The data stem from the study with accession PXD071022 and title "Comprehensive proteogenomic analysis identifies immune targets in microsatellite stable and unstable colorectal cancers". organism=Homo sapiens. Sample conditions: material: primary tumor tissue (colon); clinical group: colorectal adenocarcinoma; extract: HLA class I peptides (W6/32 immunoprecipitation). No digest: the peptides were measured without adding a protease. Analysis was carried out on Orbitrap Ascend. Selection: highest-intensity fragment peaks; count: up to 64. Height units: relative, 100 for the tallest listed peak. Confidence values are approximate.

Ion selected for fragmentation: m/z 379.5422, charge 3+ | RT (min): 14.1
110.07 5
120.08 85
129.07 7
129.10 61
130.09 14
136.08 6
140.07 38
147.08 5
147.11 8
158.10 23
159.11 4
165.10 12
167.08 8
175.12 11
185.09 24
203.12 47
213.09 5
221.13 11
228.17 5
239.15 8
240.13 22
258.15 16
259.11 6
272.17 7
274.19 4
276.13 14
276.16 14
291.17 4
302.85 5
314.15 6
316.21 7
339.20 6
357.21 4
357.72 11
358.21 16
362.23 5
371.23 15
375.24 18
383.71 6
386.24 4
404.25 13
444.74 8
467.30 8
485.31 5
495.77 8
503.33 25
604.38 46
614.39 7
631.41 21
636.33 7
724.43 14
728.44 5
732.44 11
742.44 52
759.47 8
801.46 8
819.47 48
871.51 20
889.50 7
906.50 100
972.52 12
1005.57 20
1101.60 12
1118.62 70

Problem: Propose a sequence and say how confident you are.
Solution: MVSSQTKTVR [0.99]

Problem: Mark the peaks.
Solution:
- y1, 175.12
- a2, 203.12
- y2, 274.19
- y6-H2O²⁺, 357.72
- y3-NH3, 358.21
- y3, 375.24
- y8-H2O²⁺, 444.74
- y4, 503.33
- y5, 604.38
- y6, 732.44
- y7-H2O, 801.46
- y7, 819.47
- y8, 906.50
- y9, 1005.57

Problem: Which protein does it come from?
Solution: Overexpressed in colon carcinoma 1 protein (OCC1, Q8TAD7), residues 52 to 61.

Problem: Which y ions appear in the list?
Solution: y1, y2, y3, y4, y5, y6, y7, y8 and y9.

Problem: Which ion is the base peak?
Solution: mz=906.50; ion=y8; description=the last 8 residues (SSQTKTVR), charge 1+